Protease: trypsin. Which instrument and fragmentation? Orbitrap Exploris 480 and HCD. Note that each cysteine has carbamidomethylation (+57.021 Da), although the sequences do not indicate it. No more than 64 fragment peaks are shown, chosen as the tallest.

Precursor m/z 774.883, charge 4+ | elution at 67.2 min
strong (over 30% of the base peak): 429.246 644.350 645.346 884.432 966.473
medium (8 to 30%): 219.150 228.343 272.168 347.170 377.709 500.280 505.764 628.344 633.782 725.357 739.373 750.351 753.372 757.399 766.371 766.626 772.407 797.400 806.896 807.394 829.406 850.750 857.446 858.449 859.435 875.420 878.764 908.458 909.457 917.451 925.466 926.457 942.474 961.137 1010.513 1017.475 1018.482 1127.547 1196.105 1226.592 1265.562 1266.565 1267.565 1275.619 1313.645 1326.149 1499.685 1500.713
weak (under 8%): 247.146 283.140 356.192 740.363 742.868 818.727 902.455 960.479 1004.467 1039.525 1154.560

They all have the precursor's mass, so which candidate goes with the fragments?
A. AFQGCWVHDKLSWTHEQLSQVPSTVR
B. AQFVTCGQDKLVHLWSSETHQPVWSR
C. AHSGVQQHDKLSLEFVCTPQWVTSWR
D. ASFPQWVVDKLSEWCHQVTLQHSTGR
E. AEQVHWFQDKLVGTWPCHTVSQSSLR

B fits best.

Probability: 0.99
Peaks accounted for: 644.350 -> y5 | 772.407 -> y6 | 909.457 -> y7 | 1010.513 -> y8 | 505.764 -> y8^2+ | 1226.592 -> y10 | 1313.645 -> y11 | 1499.685 -> y12 | 750.351 -> y12^2+ | 806.896 -> y13^2+ | 875.420 -> y14^2+ | 797.400 -> y20^3+ | 1326.149 -> y22^2+ | 884.432 -> y22^3+ | 917.451 -> y23^3+ | 966.473 -> y24^3+ | 347.170 -> b3 | 742.868 -> b13^2+ | 1275.619 -> b22^2+ | 850.750 -> b22^3+ | 377.709 -> y6-18^2+ | 1154.560 -> b20-17^2+ | 807.394 -> y13^2+ 13C